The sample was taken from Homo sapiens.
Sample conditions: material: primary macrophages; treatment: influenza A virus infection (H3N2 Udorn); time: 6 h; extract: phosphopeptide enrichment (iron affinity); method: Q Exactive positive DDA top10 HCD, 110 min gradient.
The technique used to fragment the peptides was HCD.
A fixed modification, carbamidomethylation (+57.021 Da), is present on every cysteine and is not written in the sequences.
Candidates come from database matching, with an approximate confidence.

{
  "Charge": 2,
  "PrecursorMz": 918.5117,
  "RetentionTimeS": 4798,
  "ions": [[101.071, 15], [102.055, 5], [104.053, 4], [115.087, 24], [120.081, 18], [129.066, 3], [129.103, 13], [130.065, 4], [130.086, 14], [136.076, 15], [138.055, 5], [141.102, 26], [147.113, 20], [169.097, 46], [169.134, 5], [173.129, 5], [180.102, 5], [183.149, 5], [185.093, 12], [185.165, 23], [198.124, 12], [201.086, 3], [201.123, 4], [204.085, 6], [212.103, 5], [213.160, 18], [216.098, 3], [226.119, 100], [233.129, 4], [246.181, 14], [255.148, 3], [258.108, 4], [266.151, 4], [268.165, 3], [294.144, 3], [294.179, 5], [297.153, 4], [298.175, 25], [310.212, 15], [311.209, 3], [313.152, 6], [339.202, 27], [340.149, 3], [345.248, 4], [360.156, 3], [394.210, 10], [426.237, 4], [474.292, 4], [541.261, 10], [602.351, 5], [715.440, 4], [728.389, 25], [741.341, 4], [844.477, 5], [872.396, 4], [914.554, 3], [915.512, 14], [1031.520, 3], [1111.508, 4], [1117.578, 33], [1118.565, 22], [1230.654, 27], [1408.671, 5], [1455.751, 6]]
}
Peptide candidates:
- VLPAPQISDAELQEVVK 0.99
Modified residues: none
Molecular formula: C82H138N20O27
Calculated monoisotopic mass: 1835.0040 Da
Precursor mass error: +2.6 ppm
Share of listed intensity explained: 43%
Taxon: Homo sapiens
Stretches of unproven order: V1-L2, P5-Q6, S8-D9
Explained peaks:
imm Q 101.07
imm E 102.06
y1-H2O 129.10
y1-NH3 130.09
y1 147.11
a2 185.17
b2 213.16
y2 246.18
internal PAP 266.15
internal APQ 297.15
b3 310.21
internal PQI 339.20
y3 345.25
internal PAPQ 394.21
internal PQIS 426.24
y4 474.29
internal PQISD 541.26
y5 602.35
y6 715.44
y13^2+ 728.39
y7 844.48
y8 915.51
y10 1117.58
y11 1230.65